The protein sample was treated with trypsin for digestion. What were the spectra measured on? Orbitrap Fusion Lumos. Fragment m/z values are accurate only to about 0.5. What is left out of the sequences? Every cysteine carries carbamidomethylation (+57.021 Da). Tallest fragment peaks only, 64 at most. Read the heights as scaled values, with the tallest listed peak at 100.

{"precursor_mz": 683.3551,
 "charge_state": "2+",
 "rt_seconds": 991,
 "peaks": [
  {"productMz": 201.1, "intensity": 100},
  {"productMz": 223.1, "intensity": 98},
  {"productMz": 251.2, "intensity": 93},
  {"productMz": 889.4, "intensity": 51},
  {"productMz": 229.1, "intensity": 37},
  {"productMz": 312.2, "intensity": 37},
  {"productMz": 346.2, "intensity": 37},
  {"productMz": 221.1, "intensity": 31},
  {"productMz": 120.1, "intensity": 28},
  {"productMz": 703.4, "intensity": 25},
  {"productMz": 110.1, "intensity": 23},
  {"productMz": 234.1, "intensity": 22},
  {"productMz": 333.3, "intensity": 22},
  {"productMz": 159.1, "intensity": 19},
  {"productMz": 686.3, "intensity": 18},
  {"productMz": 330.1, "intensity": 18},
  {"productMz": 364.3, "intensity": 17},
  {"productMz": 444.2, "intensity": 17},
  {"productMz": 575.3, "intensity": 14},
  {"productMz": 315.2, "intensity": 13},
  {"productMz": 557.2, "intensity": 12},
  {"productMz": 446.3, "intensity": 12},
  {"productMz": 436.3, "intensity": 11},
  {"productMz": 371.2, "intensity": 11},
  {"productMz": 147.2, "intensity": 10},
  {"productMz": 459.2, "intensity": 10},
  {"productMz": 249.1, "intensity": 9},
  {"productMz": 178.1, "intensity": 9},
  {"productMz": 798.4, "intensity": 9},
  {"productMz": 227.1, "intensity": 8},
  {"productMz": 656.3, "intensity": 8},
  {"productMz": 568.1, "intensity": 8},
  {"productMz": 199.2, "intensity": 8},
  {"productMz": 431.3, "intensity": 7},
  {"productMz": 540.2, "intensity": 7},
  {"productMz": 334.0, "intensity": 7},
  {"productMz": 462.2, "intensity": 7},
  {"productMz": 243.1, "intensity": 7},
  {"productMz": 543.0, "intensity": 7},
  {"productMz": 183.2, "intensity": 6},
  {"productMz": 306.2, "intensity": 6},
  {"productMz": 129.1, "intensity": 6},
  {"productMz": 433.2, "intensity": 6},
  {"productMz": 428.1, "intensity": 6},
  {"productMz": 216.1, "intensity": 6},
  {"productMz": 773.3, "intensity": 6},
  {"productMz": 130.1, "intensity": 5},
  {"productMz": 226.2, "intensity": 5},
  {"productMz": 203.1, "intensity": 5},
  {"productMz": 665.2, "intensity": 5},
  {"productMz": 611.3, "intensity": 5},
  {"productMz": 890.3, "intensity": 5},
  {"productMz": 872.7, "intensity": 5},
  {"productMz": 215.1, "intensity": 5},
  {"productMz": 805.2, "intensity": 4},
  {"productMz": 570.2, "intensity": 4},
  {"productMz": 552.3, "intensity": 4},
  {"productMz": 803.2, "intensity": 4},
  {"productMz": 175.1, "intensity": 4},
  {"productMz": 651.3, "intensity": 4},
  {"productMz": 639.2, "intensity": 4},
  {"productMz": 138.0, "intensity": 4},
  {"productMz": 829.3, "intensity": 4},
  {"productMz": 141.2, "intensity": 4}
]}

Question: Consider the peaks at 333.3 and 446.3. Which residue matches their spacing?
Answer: The gap is 113.0, which matches leucine or isoleucine (L/I), residue mass 113.1.

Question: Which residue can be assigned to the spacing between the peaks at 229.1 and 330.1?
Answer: A gap of 101.0 fits threonine (T), residue mass 101.0.

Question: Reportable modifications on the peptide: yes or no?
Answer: No reportable modification.

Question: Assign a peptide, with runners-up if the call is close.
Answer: DLTFWQELVSK
ID confidence: confident, 99%

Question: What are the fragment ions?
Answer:
m/z 201.1: a2+
m/z 889.4: y7+
m/z 229.1: b2+
m/z 312.2: b3-H2O+
m/z 120.1: immonium F
m/z 703.4: y6+
m/z 234.1: y2+
m/z 333.3: y3+
m/z 159.1: immonium W
m/z 686.3: y6-NH3+
m/z 330.1: b3+
m/z 575.3: y5+
m/z 315.2: y3-H2O+
m/z 446.3: y4+
m/z 436.3: y7-H2O++
m/z 147.2: y1+
m/z 459.2: b4-H2O+
m/z 129.1: y1-H2O+
m/z 216.1: y2-H2O+
m/z 773.3: b6-H2O+
m/z 890.3: y7+ iso1

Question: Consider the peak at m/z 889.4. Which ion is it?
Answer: m/z 889.4 is y7+: the last 7 residues (WQELVSK), charge 1+.

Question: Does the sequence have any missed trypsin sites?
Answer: The peptide contains none.